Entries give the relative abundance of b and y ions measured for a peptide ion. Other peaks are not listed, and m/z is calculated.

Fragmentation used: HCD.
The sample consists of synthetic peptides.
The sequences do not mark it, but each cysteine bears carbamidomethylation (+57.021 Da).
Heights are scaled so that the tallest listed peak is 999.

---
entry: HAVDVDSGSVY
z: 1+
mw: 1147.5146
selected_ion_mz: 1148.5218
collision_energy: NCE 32
m_z: [209.1033,308.1717,423.1987,522.2671,637.2940,724.3260,781.3475,868.3795,967.4479]
int: [999,484,833,488,608,203,227,455,383]
annotation: ["b2","b3","b4","b5","b6","b7","b8","b9","b10"]

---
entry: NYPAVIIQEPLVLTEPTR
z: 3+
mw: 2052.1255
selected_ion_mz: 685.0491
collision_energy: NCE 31
m_z: [175.1190,278.1135,373.2194,375.1663,446.2034,513.3031,545.2719,603.3097,658.3559,698.3958,716.3937,771.4399,815.4622,928.5462,1025.5990,1154.6416,1282.7002,1395.7842]
int: [482,370,485,92,61,111,160,284,209,999,579,104,442,122,762,200,145,161]
annotation: ["y1","b2","y3","b3","b4","y9²⁺","b5","y5","b6","y12²⁺","y6","b7","y7","y8","y9","y10","y11","y12"]

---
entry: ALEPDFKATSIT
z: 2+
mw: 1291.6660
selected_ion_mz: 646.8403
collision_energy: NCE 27
m_z: [120.0655,185.1284,233.1496,314.1711,320.1816,490.2584,526.2507,530.7691,554.7797,620.3614,673.3192,767.4298,801.4141,872.4512,882.4567,973.4989,979.5095,1060.5310,1108.5521,1173.6150]
int: [226,999,72,299,10,480,6,22,34,44,33,88,6,21,48,29,866,133,85,39]
annotation: ["y1","b2","y2","b3","y3","y9²⁺","b5","b10²⁺","y10²⁺","y6","b6","y7","b7","b8","y8","b9","y9","b10","y10","b11"]

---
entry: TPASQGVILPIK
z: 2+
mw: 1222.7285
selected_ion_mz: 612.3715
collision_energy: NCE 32
m_z: [147.1128,199.1077,260.1969,270.1448,357.1768,357.2496,470.3337,477.8028,485.2354,542.2569,561.8477,583.4178,641.3253,682.4861,739.5076,754.4094,867.5662,954.5983,964.5462,1025.6354,1077.6302,1122.6881]
int: [259,343,75,254,88,999,270,4,44,36,670,154,142,61,445,219,178,503,10,420,15,42]
annotation: ["y1","b2","y2","b3","b4","y3","y4","y9²⁺","b5","b6","y11²⁺","y5","b7","y6","y7","b8","y8","y9","b10","y10","b11","y11"]

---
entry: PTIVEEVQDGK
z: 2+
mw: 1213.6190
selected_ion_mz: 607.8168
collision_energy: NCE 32
m_z: [147.1128,199.1077,204.1343,312.1918,319.1612,411.2602,447.2198,540.3028,546.2882,669.3454,675.3308,768.4138,804.3734,903.4418,1016.5259,1117.5735]
int: [181,801,311,361,244,126,252,63,262,95,316,60,718,999,692,451]
annotation: ["y1","b2","y2","b3","y3","b4","y4","b5","y5","b6","y6","b7","y7","y8","y9","y10"]